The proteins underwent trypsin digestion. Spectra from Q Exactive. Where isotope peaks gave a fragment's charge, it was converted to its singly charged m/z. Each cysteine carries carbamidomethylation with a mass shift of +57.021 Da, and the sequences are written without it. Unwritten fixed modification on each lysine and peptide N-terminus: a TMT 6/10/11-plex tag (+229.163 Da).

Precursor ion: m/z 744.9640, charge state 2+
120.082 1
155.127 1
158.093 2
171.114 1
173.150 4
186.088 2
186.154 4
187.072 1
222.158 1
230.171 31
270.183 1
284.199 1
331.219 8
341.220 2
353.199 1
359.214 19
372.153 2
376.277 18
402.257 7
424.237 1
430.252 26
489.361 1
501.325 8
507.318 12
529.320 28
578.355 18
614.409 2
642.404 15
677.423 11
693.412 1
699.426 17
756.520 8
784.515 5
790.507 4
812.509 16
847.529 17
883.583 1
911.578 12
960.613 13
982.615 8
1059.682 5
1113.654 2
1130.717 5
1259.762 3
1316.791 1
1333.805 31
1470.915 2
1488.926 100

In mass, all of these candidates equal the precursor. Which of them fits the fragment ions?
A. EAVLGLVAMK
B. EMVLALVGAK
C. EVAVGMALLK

Answer: A, EAVLGLVAMK.

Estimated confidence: secure, 99%
Peak annotations: int. AV at 171.11; whole tag at 230.17; int. VLG at 270.18; int. AVL at 284.20; a1 at 331.22; int. AVLG at 341.22; b1 at 359.21; y1 at 376.28; a2 at 402.26; b2 at 430.25; a3 at 501.33; y2 at 507.32; b3 at 529.32; y3 at 578.36; a4 at 614.41; b4 at 642.40; y4 at 677.42; b5 at 699.43; a6 at 784.52; y5 at 790.51; b6 at 812.51; y6 at 847.53; a7 at 883.58; b7 at 911.58; y7 at 960.61; b8 at 982.62; y8 at 1059.68; b9 at 1113.65; y9 at 1130.72; precursor at 1488.93